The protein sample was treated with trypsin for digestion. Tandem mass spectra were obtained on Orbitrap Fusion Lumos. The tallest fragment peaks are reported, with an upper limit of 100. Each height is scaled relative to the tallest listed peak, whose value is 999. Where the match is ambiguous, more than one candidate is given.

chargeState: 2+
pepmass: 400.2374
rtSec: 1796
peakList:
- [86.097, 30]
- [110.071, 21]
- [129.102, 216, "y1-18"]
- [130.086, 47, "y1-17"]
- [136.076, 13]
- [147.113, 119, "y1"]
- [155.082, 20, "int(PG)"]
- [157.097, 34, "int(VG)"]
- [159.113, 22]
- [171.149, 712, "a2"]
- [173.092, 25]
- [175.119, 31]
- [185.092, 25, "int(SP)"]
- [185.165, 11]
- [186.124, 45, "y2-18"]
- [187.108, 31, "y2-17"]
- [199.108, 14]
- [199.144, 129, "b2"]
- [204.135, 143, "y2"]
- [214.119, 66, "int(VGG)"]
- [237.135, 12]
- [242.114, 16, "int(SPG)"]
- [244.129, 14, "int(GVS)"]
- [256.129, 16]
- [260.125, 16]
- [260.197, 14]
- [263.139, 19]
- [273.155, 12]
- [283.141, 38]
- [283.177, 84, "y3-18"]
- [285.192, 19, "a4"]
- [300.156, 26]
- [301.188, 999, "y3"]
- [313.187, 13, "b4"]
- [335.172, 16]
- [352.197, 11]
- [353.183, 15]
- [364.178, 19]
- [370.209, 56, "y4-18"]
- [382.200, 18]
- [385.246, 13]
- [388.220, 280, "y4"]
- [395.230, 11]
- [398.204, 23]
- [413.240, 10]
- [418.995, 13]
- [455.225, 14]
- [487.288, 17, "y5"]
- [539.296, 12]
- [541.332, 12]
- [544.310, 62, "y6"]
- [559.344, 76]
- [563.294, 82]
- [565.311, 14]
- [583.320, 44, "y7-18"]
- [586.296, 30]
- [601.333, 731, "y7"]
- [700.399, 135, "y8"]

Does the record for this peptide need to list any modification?
No, none.

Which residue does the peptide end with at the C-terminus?
K = lysine.

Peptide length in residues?
Length: 9 residues.

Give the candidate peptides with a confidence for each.
1) VVGGVSPGK (99%)

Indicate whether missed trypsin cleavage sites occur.
There are none.

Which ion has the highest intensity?
The peak at m/z 301.188 belongs to y3, i.e. the last 3 residues (PGK), charge 1+.

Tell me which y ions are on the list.
y1, y2, y3, y4, y5, y6, y7 and y8.

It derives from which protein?
CoA-binding domain-containing protein (g.8941, A0A1B6EQS4, Cuerna arida), residues 64 to 72.